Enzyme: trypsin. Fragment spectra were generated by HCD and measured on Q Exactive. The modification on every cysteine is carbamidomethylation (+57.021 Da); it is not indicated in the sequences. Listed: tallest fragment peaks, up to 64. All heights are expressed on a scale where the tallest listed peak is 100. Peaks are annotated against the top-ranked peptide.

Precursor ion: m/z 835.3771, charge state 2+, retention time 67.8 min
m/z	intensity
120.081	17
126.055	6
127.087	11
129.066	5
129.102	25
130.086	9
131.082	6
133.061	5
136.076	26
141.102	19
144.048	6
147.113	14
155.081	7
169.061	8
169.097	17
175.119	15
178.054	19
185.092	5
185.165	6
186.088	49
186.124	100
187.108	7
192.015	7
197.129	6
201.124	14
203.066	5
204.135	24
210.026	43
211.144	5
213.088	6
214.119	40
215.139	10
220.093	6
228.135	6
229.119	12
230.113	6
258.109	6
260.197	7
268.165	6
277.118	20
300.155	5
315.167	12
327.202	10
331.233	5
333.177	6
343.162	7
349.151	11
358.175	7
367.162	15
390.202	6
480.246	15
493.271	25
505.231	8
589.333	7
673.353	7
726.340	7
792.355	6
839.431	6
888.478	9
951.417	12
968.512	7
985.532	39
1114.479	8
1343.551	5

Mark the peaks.
147.113  y1+ +K
204.135  y2+ +G
333.177  y3+ +E
480.246  y4+ +F
951.417  y8+
1114.479  y9+ +Y
1343.551  y11+ +DN
214.119  b2+ +NV
327.202  b3+ +L
129.102  y1-H2O+
130.086  y1-NH3+
187.108  y2-NH3+
315.167  y3-H2O+
186.124  a2+
343.162  internal LDN
120.081  immonium F
136.076  immonium Y

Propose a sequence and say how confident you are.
{"NVLDNYDNNQFEGK": "99%"}

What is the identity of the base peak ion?
The ion a2+ gives the peak at m/z 186.124; it corresponds to the first 2 residues (NV), charge 1+, minus CO.

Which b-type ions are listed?
b2 and b3.

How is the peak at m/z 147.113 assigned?
Peak at m/z 147.113, assigned y1+: the last residue (K), charge 1+.